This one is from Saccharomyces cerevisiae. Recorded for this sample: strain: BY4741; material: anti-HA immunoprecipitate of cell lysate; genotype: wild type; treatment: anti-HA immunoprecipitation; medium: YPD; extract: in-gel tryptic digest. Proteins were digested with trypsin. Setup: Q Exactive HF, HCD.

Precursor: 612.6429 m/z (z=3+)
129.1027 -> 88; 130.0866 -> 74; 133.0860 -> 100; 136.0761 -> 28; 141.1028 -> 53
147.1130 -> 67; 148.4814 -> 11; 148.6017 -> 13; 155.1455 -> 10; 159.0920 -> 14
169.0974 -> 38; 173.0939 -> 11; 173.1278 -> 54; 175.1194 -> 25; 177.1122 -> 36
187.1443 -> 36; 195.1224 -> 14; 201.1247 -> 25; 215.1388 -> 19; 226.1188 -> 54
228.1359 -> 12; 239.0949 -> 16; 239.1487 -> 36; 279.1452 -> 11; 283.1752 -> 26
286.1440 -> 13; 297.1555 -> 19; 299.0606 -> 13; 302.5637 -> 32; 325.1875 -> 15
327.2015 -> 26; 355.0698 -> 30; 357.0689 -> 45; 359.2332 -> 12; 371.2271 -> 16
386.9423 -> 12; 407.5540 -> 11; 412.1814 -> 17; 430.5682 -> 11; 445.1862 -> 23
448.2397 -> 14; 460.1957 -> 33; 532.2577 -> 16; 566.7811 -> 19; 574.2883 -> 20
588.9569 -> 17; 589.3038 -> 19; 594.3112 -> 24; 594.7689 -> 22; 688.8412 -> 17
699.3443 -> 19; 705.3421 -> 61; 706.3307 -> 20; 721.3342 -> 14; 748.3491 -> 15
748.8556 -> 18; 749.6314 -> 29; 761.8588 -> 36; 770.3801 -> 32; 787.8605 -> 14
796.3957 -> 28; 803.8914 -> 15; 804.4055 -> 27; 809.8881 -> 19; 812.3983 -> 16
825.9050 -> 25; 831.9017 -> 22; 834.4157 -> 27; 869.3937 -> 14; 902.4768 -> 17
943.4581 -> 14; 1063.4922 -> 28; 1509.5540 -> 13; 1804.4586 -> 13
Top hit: APQVYTIPPPKEQMAK and a potassium ion in place of a proton (+37.956 Da), position not fixed by the fragments
Estimated confidence: 40%
Lower-ranked matches: anything else [60%]
What each peak is:
147.1130	y1
869.3937	y7
1063.4922	y9
532.2577	y9^2
770.3801	y13^2
834.4157	y14^2
169.0974	b2
297.1555	b3
809.8881	b14^2
129.1027	y1-H2O
130.0866	y1-NH3
201.1247	y2-NH3
825.9050	y14-NH3^2
279.1452	b3-H2O
141.1028	a2
325.1875	internal PQV
136.0761	immonium Y